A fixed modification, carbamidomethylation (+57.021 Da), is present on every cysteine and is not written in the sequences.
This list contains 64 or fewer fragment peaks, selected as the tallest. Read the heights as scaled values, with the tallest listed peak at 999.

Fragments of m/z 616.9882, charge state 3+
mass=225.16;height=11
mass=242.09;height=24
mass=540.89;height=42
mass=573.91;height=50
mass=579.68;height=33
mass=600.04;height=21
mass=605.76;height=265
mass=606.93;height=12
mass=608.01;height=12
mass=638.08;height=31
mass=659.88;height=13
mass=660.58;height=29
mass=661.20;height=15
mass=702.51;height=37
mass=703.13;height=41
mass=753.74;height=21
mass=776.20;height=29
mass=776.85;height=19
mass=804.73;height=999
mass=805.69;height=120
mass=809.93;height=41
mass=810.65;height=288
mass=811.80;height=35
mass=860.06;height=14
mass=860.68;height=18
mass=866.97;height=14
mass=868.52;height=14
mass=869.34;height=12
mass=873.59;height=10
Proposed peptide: LQGFEQQWYRQPLR
Estimated probability: 0.90
Modified residues: none; Elemental formula: C85H125N25O22; Calculated monoisotopic mass: 1847.9431 Da; Mass error: -0.2 ppm; Matched intensity: 52%; Bond coverage: 5 of 13; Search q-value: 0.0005; Organism: Mus musculus; Residues whose order the peaks leave open: L1-Q2, Q7-R14
Annotation: b2 = 242.09 | y8++ = 573.91 | y9++ = 638.08 | y10++ = 702.51 | y11++ = 776.20 | y12++ = 804.73

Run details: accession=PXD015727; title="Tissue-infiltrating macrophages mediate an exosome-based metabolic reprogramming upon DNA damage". The sample comes from Mus musculus. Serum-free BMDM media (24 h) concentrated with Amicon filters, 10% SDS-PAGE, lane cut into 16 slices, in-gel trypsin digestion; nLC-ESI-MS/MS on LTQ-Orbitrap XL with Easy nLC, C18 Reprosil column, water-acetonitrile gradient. The enzyme used for digestion was trypsin. MS2 resolution: low (0.5 m/z tolerance).